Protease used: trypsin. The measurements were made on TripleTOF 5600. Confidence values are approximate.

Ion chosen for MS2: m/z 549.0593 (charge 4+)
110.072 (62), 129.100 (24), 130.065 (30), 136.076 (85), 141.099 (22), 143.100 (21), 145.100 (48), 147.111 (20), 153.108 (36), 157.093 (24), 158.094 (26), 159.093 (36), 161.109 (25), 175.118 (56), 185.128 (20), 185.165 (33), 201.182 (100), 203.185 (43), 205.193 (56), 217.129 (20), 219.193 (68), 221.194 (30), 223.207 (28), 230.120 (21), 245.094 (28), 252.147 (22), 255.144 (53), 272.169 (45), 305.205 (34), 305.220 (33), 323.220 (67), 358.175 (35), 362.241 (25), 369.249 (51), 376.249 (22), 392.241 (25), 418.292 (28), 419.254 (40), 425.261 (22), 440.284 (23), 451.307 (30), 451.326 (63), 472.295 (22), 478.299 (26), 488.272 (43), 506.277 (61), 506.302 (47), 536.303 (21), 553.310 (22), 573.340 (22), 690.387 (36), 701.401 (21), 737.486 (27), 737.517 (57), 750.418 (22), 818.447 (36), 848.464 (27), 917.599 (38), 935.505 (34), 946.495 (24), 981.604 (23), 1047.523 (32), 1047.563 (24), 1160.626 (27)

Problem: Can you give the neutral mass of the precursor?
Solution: 2192.208 Da, where the mass equals 4 times (m/z − 1.00728).

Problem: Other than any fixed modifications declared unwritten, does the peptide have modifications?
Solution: Yes. Present: an iTRAQ 8-plex tag on the N-terminus.

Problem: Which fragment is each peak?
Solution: 175.118 y1 +R, 425.261 y3 +IH, 553.310 y4 +Q, 690.387 y5 +H, 818.447 y6 +Q, 946.495 y7 +Q, 1047.563 y8 +T, 1160.626 y9 +I, 362.241 b1 +[iTRAQ8plex]-G, 419.254 b2 +G, 750.418 b5 +SPF, 158.094 y1-NH3, 536.303 y4-NH3, 488.272 b3-H2O, 478.299 a3, 110.072 immonium H

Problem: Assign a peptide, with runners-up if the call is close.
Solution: [iTRAQ8plex]-GGSPFAIVITQQHQIHR
ID confidence: confident

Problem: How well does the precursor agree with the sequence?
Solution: Computed m/z 549.0603, giving -1.8 ppm error.

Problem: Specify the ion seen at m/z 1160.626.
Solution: The peak at m/z 1160.626 is y9: the last 9 residues (ITQQHQIHR), charge 1+.

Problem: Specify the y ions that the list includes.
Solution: y1, y3, y4, y5, y6, y7, y8 and y9.